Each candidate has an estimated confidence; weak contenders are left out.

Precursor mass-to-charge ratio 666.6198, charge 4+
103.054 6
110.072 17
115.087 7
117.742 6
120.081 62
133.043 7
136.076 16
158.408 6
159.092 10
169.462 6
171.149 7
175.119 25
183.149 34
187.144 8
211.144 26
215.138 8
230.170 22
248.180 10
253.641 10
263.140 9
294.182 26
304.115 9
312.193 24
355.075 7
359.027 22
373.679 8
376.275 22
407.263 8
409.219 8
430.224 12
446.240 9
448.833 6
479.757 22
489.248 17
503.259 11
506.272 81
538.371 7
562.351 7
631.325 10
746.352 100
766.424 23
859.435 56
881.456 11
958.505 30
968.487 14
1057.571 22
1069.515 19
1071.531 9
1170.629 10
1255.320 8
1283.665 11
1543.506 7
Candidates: {"(+229.16)-ESGQDLVVLPLTITSDFIPSFR": "very high, 99%"}
PTMs: a TMT 6/10/11-plex tag on the N-terminus; Precursor error: +3.0 ppm; Intensity explained: 68%; Bonds covered: 13 of 21; Species: Canis lupus; Neutral mass: 2662.450 Da; Order taken from the database: E1-S2, G3-Q4, L9-L11, T12-T14, F17-I18, S20-F21
Peaks accounted for: 120.08 [immonium F], 175.12 [y(1)], 183.15 [int. LP-28], 187.14 [int. LT-28], 211.14 [int. LP], 215.14 [int. LT], 230.17 [intact tag], 253.64 [y(4)^2+], 294.18 [int. PLT-18], 304.12 [int. TSD], 312.19 [int. PLT], 409.22 [y(3)], 446.24 [b(2)], 489.25 [y(4)-17], 506.27 [y(4)], 631.33 [b(4)], 746.35 [b(5)], 766.42 [y(6)], 859.44 [b(6)], 881.46 [y(7)], 958.51 [b(7)], 968.49 [y(8)], 1057.57 [b(8)], 1283.67 [y(11)]

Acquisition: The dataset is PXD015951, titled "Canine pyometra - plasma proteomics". The sample material stems from Canis lupus familiaris. Lithium-heparin plasma; BCA, reduction (DTT), alkylation (IAA), acetone precipitation, trypsin digestion; TMT sixplex labelling with pooled internal standard at 126; nanoLC C18 50 cm, 120 min gradient; Q Exactive Plus DDA Top8 positive mode, HCD. Sample conditions: material: blood plasma. The peptides come from proteins digested with trypsin. Note that the instrument was Q Exactive Plus.